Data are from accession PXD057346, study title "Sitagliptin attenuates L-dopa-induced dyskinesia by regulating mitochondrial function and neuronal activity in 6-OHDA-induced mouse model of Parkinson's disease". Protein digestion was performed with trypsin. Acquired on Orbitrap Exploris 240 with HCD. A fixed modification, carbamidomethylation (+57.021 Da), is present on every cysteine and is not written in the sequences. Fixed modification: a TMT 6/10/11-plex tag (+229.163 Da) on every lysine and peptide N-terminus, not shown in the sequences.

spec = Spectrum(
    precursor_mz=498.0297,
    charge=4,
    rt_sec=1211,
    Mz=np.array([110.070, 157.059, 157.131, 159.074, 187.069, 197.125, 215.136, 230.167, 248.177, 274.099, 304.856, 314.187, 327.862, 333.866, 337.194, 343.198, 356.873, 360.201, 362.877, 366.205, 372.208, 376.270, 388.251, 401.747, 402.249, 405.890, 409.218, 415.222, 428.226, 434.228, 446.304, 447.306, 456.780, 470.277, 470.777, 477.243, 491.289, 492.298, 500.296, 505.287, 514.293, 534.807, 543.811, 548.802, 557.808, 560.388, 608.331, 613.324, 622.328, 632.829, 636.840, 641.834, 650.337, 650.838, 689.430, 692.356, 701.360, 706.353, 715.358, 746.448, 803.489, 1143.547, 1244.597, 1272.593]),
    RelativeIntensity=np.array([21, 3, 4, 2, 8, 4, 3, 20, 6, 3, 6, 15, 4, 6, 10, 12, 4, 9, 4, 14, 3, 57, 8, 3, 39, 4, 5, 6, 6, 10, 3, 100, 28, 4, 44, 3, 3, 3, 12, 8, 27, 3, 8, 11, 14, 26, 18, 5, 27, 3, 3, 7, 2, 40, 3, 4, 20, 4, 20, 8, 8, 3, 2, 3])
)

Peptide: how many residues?
The peptide is 12 residues long.

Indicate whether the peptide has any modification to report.
Nope.

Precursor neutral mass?
Using (m/z − 1.00728) × 4, the mass is 1988.090 Da.

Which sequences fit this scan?
KSEHSSEGELAK
P(correct): 99%

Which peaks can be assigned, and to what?
imm H at 110.070 | EG-28 internal at 159.074 | EG internal at 187.069 | intact tag at 230.167 | SEG internal at 274.099 | b4(3+) at 314.187 | b5(3+) at 343.198 | b6(3+) at 372.208 | y1 at 376.270 | b3(2+) at 402.249 | b7(3+) at 415.222 | b8(3+) at 434.228 | y2 at 447.306 | b4(2+) at 470.777 | b9(3+) at 477.243 | b5-18(2+) at 505.287 | b5(2+) at 514.293 | b6-18(2+) at 548.802 | b6(2+) at 557.808 | y3 at 560.388 | b7-18(2+) at 613.324 | b7(2+) at 622.328 | b8-18(2+) at 641.834 | b8(2+) at 650.838 | y4 at 689.430 | b9-18(2+) at 706.353 | b9(2+) at 715.358 | y5 at 746.448 | b3 at 803.489

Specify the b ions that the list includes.
b3, b4, b5, b6, b7, b8 and b9.

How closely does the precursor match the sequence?
Calculation gives m/z 498.0360, hence an error of -12.6 ppm.

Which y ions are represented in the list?
y1, y2, y3, y4 and y5.